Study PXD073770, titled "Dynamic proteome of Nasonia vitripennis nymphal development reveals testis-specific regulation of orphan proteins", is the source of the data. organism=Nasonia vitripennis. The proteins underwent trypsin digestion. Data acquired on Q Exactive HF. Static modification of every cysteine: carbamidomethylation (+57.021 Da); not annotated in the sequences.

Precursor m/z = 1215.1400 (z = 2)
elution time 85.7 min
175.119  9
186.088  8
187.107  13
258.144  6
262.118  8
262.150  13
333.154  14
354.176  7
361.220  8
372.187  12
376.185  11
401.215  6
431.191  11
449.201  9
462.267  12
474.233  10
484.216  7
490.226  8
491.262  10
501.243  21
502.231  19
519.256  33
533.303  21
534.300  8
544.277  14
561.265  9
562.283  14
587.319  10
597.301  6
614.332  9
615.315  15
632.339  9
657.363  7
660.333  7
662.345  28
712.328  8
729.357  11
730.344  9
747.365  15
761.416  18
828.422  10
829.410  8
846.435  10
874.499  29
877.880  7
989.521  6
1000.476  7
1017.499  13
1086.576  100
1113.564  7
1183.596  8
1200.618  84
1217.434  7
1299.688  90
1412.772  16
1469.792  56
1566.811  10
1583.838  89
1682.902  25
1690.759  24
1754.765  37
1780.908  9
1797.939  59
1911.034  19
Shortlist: {"SVANFIDVNGIVNPDLVEATVSR": "99%"}
Mods: none
Molecular formula: C106H173N29O36
Calculated monoisotopic mass: 2428.2598 Da
Precursor error: +2.3 ppm
Explained intensity: 82%
Cleavages seen: 21 of 22
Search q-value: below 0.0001
Source protein: Signal peptidase complex subunit 2 (A0A7M7T9H9)
Residues: 162-184
Protein's organism: Nasonia vitripennis
Precursor neutral mass: 2428.265 Da
Residues whose order the peaks leave open: S1-V2
Assignments: 175.12: y1 | 186.09: int. AN | 187.11: b2 | 258.14: b3 | 262.12: int. NF | 262.15: y2 | 333.15: int. ANF | 354.18: b4-H2O | 361.22: y3 | 372.19: b4 | 376.19: int. FID | 462.27: y4 | 490.23: int. NFID | 491.26: a5 | 501.24: b5-H2O | 502.23: b5-NH3 | 519.26: b5 | 533.30: y5 | 614.33: b6-H2O | 615.32: b6-NH3 | 632.34: b6 | 662.35: y6 | 729.36: b7-H2O | 730.34: b7-NH3 | 747.37: b7 | 761.42: y7 | 828.42: b8-H2O | 829.41: b8-NH3 | 846.44: b8 | 874.50: y8 | 989.52: y9 | 1000.48: b10-NH3 | 1017.50: b10 | 1086.58: y10 | 1113.56: b11-NH3 | 1183.60: y11-NH3 | 1200.62: y11 | 1299.69: y12 | 1412.77: y13 | 1469.79: y14 | 1566.81: y15-NH3 | 1583.84: y15 | 1682.90: y16 | 1780.91: y17-NH3 | 1797.94: y17